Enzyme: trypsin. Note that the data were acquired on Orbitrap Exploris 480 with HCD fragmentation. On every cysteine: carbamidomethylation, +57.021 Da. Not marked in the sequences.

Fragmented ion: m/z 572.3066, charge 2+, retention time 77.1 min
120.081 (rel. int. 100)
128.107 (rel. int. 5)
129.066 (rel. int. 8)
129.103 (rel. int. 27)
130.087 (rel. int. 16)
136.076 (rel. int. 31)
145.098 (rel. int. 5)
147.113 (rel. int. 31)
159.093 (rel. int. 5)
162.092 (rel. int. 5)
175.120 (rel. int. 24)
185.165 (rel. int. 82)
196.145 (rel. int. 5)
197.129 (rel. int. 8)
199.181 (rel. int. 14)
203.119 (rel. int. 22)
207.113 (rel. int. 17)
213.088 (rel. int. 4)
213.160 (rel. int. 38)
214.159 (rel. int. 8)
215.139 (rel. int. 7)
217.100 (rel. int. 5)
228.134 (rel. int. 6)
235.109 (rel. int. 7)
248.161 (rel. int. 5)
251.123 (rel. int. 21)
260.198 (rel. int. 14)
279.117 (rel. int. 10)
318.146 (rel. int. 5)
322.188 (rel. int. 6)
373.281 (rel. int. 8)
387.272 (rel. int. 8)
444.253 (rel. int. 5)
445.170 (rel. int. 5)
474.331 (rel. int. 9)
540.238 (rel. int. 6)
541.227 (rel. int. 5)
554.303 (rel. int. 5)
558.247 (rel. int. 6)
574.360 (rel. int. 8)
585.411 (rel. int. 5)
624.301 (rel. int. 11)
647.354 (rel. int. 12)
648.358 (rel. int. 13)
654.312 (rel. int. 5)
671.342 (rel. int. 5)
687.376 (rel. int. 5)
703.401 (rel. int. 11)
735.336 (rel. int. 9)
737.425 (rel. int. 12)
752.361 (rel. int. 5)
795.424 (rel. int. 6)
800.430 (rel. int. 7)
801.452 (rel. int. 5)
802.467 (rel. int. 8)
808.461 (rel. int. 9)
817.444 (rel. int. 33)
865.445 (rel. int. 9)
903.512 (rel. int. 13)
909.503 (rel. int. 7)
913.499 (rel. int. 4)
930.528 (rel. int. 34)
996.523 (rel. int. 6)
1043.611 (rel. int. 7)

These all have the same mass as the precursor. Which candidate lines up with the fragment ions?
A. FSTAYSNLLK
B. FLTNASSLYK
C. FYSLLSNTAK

A fits best. Matching the b and y ions to the spectrum gives 9 for A, 2 for B and 2 for C.

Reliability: 0.99
Peak annotations: 120.08 = imm F, 129.10 = y1-H2O, 130.09 = y1-NH3, 136.08 = imm Y, 147.11 = y1, 207.11 = a2, 217.10 = b2-H2O, 235.11 = b2, 260.20 = y2, 318.15 = b3-H2O, 373.28 = y3, 574.36 = y5, 737.43 = y6, 808.46 = y7, 909.50 = y8, 996.52 = y9
Likely co-fragmented peptide: VLLNNDTLLK [z=2] - 213.16 = b2, 474.33 = y4, 703.40 = y6, 817.44 = y7, 930.53 = y8, 1043.61 = y9